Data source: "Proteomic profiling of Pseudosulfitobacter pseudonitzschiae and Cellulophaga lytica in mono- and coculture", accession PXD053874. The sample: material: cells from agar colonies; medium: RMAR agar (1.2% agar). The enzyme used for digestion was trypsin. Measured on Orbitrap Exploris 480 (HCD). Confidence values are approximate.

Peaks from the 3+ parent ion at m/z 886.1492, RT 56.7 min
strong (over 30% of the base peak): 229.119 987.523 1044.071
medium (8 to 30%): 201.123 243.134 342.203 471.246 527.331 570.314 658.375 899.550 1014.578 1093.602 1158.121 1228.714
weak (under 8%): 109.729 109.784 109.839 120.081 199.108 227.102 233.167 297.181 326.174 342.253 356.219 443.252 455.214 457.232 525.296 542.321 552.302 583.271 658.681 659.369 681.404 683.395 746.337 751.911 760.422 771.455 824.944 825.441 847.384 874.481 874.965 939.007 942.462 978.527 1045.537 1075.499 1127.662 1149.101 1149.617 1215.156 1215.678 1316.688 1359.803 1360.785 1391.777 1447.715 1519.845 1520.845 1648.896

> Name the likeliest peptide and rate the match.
{"DLLEVLPEVEQYTIDKLMPAIAR": "99%"}

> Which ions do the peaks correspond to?
int(PE-CO) at 199.11, a2+ at 201.12, int(PE) at 227.10, b2+ at 229.12, int(LE) at 243.13, int(PEV) at 326.17, b3+ at 342.20, int(LLE) at 356.22, a4+ at 443.25, int(PEVE) at 455.21, b4+ at 471.25, y5+ at 527.33, a5+ at 542.32, b5-H2O+ at 552.30, b5+ at 570.31, int(PEVEQ) at 583.27, y6+ at 658.38, b6+ at 683.40, int(PEVEQY) at 746.34, y13-NH3++ at 751.91, y13++ at 760.42, y7+ at 771.46, y14++ at 824.94, y14++ iso1 at 825.44, y15++ at 874.48, y8+ at 899.55, y16++ at 939.01, y17-H2O++ at 978.53, y17++ at 987.52, y9+ at 1014.58, y18++ at 1044.07, y19++ at 1093.60, y10+ at 1127.66, b20++ at 1149.62, y20++ at 1158.12, y11+ at 1228.71, y12+ at 1391.78, y13+ at 1519.85, y13+ iso1 at 1520.85, y14+ at 1648.90

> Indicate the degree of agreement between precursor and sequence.
m/z (calc) = 886.1471; error = +2.4 ppm.